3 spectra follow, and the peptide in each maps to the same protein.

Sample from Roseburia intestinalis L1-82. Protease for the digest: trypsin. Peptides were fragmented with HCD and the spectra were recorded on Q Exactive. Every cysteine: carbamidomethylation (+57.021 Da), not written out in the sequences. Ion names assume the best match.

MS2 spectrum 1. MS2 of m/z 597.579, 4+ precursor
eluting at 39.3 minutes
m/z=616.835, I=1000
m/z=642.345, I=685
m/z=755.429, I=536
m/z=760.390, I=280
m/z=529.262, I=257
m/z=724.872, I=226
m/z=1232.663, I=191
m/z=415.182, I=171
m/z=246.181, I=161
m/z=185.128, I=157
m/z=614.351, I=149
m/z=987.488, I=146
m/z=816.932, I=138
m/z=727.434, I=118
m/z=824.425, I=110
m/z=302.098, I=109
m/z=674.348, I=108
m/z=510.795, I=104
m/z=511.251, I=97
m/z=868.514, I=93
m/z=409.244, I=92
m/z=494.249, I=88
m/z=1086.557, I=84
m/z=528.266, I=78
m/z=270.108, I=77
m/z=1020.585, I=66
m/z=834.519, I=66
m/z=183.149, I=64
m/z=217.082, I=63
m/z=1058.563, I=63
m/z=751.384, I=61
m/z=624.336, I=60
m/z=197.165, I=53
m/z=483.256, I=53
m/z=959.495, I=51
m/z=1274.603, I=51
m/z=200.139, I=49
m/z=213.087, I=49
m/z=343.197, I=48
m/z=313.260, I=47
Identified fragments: 246.181 -> y2 +VK, 409.244 -> y3 +Y, 834.519 -> y7, 1020.585 -> y9 +AD, 510.795 -> y9++, 1232.663 -> y11 +PD, 616.835 -> y11++, 674.348 -> y12++ +D, 724.872 -> y13++ +T, 760.390 -> y14++ +A, 816.932 -> y15++ +L, 343.197 -> b3 +KVD, 529.262 -> b5 +AD, 642.345 -> b6 +L, 755.429 -> b7 +I, 868.514 -> b8 +L, 751.384 -> y14-H2O++, 511.251 -> b5-H2O, 624.336 -> b6-H2O, 614.351 -> a6, 727.434 -> a7, 185.128 -> internal LA, 213.087 -> internal DP, 217.082 -> internal TD, 302.098 -> internal DAD, 415.182 -> internal DADL
Call: KVDADLILATDPDADRLGVYVK
Confidence: confident

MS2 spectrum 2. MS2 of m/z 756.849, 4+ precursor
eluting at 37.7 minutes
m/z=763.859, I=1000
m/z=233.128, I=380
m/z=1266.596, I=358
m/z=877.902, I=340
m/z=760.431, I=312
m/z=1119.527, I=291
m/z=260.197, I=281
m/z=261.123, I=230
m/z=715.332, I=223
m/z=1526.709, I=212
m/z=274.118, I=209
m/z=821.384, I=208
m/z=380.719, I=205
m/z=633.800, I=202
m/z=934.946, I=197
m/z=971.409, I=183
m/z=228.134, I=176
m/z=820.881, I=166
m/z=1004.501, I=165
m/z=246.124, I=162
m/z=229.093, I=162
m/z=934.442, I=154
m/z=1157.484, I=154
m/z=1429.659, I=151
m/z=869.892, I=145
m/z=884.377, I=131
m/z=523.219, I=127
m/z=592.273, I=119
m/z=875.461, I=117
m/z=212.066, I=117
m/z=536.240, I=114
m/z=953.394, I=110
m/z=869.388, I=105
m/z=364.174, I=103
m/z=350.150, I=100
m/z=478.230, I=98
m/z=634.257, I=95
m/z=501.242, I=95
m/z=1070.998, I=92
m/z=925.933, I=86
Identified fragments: 260.197 -> y2 +LK, 760.431 -> y6, 380.719 -> y6++, 875.461 -> y7 +D, 1004.501 -> y8 +E, 1119.527 -> y9 +D, 1266.596 -> y10 +F, 633.800 -> y10++, 1429.659 -> y11 +Y, 715.332 -> y11++, 1526.709 -> y12 +P, 763.859 -> y12++, 820.881 -> y13++ +N, 877.902 -> y14++ +N, 934.442 -> y15++ +L, 1070.998 -> y17++ +SW, 478.230 -> b4, 592.273 -> b5 +N, 884.377 -> b7 +YE, 971.409 -> b8 +S, 1157.484 -> b9 +W, 869.388 -> y14-NH3++, 925.933 -> y15-NH3++, 953.394 -> b8-H2O, 228.134 -> internal LN, 229.093 -> internal NN, 233.128 -> internal PY-CO, 246.124 -> internal SW-CO, 261.123 -> internal PY, 274.118 -> internal SW, 501.242 -> internal SWLN, 523.219 -> internal PYFD, 821.384 -> y13++ M+1, 869.892 -> y14-NH3++ M+1, 934.946 -> y15++ M+1
Call: GYKENYESWLNNPYFDEDTRNELK
Confidence: confident

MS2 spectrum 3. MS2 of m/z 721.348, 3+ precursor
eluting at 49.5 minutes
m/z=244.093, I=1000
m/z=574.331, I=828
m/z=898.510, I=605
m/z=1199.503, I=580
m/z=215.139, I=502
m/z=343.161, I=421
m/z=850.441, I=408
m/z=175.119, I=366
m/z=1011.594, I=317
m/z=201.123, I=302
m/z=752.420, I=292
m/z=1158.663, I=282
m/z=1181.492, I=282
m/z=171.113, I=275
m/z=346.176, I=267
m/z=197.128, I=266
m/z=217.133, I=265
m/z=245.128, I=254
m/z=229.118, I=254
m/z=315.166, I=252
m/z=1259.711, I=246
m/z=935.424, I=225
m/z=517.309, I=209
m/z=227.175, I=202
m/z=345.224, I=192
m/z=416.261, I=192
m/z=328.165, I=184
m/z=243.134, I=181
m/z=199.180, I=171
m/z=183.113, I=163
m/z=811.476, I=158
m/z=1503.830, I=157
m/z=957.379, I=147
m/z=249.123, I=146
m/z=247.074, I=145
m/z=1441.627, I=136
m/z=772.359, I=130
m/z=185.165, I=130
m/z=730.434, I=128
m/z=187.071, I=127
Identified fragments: 175.119 -> y1 +R, 345.224 -> y3 +GL, 416.261 -> y4 +A, 517.309 -> y5 +T, 574.331 -> y6 +G, 850.441 -> y8 +EF, 243.134 -> b2 +EI, 1199.503 -> b9, 1441.627 -> b11 +LE, 772.359 -> b6-H2O, 935.424 -> b7-H2O, 1181.492 -> b9-H2O, 215.139 -> a2
Call: EIEDRFYMDLEFGTAGLR
Confidence: confident

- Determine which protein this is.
  Phosphoglucomutase (pgcA_2, C7G8F2).

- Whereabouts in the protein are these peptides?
  GYKENYESWLNNPYFDEDTRNELK (2-25), EIEDRFYMDLEFGTAGLR (33-50), KVDADLILATDPDADRLGVYVK (293-314).

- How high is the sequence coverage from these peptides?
  Coverage: 64 of 578 residues, 11%.